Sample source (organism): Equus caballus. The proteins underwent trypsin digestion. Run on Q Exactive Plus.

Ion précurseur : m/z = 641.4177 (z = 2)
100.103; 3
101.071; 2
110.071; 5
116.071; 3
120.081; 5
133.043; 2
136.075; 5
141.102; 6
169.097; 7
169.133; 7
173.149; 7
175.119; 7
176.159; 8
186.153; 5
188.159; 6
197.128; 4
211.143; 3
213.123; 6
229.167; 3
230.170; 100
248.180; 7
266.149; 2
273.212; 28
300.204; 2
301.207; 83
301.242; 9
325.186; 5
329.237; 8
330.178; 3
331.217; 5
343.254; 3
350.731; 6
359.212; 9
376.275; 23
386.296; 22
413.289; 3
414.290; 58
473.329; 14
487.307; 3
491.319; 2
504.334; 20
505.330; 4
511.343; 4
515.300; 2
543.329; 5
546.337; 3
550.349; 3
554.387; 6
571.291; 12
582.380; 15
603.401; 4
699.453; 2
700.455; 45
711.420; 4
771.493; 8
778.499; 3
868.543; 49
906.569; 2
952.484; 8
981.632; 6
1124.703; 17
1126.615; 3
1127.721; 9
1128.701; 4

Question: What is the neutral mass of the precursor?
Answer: Mass (neutral) 1280.821 Da, computed as (m/z − 1.00728) × 2.

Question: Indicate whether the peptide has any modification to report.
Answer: Yes, the peptide carries a TMT 6/10/11-plex tag on the N-terminus and a TMT 6/10/11-plex tag on K8.

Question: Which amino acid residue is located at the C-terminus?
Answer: K, lysine.

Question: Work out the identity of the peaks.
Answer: {"376.275": "y(1)", "504.334": "y(2)", "603.401": "y(3)", "700.455": "y(4)", "350.731": "y(4)++", "771.493": "y(5)", "868.543": "y(6)", "981.632": "y(7)", "491.319": "y(7)++", "301.207": "b(1)", "414.290": "b(2)", "511.343": "b(3)", "582.380": "b(4)", "778.499": "b(6)", "487.307": "y(2)-NH3", "273.212": "a(1)", "386.296": "a(2)", "554.387": "a(4)", "141.102": "int PA-CO", "169.097": "int PA", "169.133": "int PV-CO", "197.128": "int PV", "211.143": "int LP", "266.149": "int PAP", "325.186": "int PVQ", "101.071": "Q immonium", "230.170": "cleaved tag"}

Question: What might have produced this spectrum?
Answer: [TMT6plex]-ALPAPVQK[TMT6plex], probability 99%